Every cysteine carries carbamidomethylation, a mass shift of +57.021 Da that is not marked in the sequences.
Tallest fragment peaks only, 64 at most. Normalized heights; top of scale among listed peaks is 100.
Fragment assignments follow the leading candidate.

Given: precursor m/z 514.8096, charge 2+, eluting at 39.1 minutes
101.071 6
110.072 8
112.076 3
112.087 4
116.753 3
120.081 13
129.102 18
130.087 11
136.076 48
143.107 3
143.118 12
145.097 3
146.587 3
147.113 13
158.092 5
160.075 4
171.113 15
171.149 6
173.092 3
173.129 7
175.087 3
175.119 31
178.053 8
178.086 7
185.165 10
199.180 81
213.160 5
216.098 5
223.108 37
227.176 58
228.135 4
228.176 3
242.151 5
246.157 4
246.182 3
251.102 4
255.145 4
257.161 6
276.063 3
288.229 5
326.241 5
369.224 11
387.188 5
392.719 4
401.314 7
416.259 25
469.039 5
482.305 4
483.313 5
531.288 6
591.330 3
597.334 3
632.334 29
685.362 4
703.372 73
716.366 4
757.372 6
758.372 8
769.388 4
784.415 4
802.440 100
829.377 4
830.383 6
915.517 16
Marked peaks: 175.119: y(1), 246.157: y(2), 416.259: y(4), 531.288: y(5), 632.334: y(6), 703.372: y(7), 802.440: y(8), 915.517: y(9), 227.176: b(2), 326.241: b(3), 158.092: y(1)-NH3, 685.362: y(7)-H2O, 392.719: y(8)-H2O 2+, 199.180: a(2), 143.118: int(VA-CO), 145.097: int(AT-CO), 171.113: int(VA), 173.092: int(AT), 185.165: int(LV-CO), 213.160: int(LV), 242.151: int(VAA), 387.188: int(VATD), 112.087: immonium R-NH3
Plausible peptides: {"ILVATDVAAR": "99%"}
Modifications: none
Formula: C45H81N13O14
Calculated monoisotopic mass: 1027.6026 Da
Explained intensity: 62%
Bond coverage: 8 of 9
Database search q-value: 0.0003
Observed mass: 1027.605 Da
Order not fixed by the main ion series: V7-A8

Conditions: Proteolysis was carried out with trypsin.